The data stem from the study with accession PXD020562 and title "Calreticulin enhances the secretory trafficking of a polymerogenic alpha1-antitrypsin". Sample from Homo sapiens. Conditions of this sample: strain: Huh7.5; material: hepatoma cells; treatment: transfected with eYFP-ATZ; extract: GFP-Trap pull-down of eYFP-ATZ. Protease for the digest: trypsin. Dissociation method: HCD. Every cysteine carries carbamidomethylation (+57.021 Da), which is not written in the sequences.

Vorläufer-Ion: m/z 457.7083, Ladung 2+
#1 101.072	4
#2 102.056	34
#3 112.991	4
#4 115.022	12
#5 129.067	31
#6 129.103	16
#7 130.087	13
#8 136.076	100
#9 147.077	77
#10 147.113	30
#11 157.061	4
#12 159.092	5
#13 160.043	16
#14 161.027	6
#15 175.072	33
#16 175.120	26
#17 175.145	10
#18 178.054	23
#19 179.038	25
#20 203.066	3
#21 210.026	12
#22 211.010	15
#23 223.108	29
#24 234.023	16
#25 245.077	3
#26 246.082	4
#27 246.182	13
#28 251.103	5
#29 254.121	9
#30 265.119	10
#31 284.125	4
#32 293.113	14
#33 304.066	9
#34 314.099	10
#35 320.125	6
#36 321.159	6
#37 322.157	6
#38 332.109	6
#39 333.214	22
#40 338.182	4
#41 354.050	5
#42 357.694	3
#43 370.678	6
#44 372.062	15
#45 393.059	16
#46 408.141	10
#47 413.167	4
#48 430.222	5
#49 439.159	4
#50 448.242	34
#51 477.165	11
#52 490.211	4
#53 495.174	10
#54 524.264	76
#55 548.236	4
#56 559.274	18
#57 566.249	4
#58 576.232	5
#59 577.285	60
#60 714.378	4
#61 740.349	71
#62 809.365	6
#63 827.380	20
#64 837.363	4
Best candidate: SSPSYAM[+15.9949]R
Chance of being right: 80%
Measured neutral mass: 913.402 Da
Fragment ions: 136.08 [immonium Y], 147.08 [a2], 157.06 [b2-H2O], 175.07 [b2], 175.12 [y1], 322.16 [y2], 370.68 [y6++], 740.35 [y6], 809.37 [y7-H2O], 827.38 [y7]